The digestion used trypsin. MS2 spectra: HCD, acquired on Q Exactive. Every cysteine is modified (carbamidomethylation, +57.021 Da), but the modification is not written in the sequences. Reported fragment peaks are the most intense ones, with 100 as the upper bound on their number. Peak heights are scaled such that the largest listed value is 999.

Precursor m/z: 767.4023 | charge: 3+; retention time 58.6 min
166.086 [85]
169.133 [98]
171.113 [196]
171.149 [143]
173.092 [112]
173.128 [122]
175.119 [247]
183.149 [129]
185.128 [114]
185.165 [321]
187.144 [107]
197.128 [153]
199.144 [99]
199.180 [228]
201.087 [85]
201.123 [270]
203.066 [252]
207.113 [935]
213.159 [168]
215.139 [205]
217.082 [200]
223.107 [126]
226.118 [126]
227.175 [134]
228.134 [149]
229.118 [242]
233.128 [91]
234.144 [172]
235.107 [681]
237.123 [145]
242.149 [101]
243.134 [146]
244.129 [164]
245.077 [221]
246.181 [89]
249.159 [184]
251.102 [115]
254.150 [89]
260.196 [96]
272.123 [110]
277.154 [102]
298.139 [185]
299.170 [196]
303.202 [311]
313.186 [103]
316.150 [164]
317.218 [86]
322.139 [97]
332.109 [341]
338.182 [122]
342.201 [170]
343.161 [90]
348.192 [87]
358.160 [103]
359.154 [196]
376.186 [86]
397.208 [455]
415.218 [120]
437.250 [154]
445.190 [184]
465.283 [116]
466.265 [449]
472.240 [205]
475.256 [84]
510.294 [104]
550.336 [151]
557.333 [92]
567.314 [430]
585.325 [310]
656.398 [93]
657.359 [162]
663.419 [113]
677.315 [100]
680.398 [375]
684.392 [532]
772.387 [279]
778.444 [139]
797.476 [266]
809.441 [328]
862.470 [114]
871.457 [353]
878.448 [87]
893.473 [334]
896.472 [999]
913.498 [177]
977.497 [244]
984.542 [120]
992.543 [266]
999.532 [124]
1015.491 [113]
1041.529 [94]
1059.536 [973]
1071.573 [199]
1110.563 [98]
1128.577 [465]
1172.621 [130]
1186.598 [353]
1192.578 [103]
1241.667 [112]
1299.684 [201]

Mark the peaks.
246.181	y2 +VK
303.202	y3 +G
466.265	y4 +Y
567.314	y5 +T
680.398	y6 +L
809.441	y7 +E
896.472	y8 +S
1059.536	y9 +Y
1172.621	y10 +I
244.129	b2 +DK
359.154	b3 +D
472.240	b4 +I
585.325	b5 +I
684.392	b6 +V
797.476	b7 +I
999.532	b9 +SD
1128.577	b10 +E
1241.667	b11 +I
1041.529	y9-H2O
226.118	b2-H2O
1110.563	b10-H2O
557.333	a5
656.398	a6
298.139	internal ISD-H2O
316.150	internal ISD
322.139	internal TYG
332.109	internal SDE
342.201	internal DII
358.160	internal DEI
415.218	internal VISD
445.190	internal ISDE

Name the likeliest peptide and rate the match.
DKDIIVISDEIYSELTYGVK [0.99]
Probably co-isolated: AYLDSLVDFIYSK (2+), giving y2 234.144, b2 235.107, b3 348.192, y3 397.208, y4 510.294, y5 657.359, y6 772.387, y7 871.457, y8 984.542, y9 1071.573, y10 1186.598, y11 1299.684